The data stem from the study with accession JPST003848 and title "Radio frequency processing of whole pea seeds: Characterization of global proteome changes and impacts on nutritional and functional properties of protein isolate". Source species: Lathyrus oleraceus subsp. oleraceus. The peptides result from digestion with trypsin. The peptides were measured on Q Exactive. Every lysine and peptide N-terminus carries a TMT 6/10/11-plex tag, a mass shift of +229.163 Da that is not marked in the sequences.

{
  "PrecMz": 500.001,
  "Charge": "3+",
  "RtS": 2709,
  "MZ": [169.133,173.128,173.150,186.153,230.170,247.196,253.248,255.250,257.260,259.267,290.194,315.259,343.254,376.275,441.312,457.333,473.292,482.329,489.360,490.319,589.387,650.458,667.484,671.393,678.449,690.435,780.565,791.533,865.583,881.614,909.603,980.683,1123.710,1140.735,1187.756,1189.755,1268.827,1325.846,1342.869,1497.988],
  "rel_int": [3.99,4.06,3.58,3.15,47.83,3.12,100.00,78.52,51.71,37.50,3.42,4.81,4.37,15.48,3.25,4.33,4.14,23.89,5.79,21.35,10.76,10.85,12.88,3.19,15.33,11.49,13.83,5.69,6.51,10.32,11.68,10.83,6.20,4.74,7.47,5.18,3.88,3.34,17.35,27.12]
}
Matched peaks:
* 376.275 = y1
* 490.319 = y2
* 589.387 = y3
* 690.435 = y4
* 343.254 = b1
* 909.603 = b6
* 473.292 = y2-NH3
* 482.329 = b2-NH3
* 290.194 = b3-NH3^2+
* 678.449 = b4-NH3
* 791.533 = b5-NH3
* 315.259 = a1
* 881.614 = a6
* 1497.988 = parent
* 230.170 = intact tag
Peptide call: IRPVLTVNK
Conf.: 99%
PTMs: only the fixed ones | Formula: C63[13C]8H126N16[15N]2O16 | Calculated monoisotopic mass: 1496.9808 Da | Matched intensity: 35% | Cleavages seen: 5 of 8 | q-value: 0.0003 | Precursor neutral mass: 1496.981 Da